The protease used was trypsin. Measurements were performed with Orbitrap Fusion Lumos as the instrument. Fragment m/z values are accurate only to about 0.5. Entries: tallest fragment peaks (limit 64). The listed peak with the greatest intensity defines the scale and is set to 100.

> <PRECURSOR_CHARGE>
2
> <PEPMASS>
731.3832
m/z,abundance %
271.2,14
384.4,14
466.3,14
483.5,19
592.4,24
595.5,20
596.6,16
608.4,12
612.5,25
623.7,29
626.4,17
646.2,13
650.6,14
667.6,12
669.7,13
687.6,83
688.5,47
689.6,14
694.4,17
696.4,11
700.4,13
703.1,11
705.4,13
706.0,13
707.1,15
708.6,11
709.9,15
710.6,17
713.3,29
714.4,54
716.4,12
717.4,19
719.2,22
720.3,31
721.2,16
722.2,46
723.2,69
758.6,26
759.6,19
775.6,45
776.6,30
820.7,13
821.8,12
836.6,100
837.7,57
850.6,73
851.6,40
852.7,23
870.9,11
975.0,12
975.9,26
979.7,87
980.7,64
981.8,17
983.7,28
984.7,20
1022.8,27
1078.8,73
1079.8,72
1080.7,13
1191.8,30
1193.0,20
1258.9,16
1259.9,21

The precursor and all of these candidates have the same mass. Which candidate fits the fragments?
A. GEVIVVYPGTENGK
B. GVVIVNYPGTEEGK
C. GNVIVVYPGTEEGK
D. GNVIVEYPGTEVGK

GNVIVEYPGTEVGK, candidate D. Totals of matched b and y ions: 2 for A, 3 for B, 11 for C and 14 for D.

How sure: 0.99
Assignments:
979.7  y9
687.6  y7
1078.8  y10
850.6  y8
980.7  y9 M+1
688.5  y7 M+1
722.2  prec-H2O²⁺
775.6  b7
851.6  y8 M+1
1191.8  y11
758.6  b7-NH3
612.5  b6
595.5  b6-NH3
1193.0  y11 M+1
483.5  b5
1258.9  b12
271.2  b3
384.4  b4
466.3  b5-NH3
646.2  y12²⁺
703.1  y13²⁺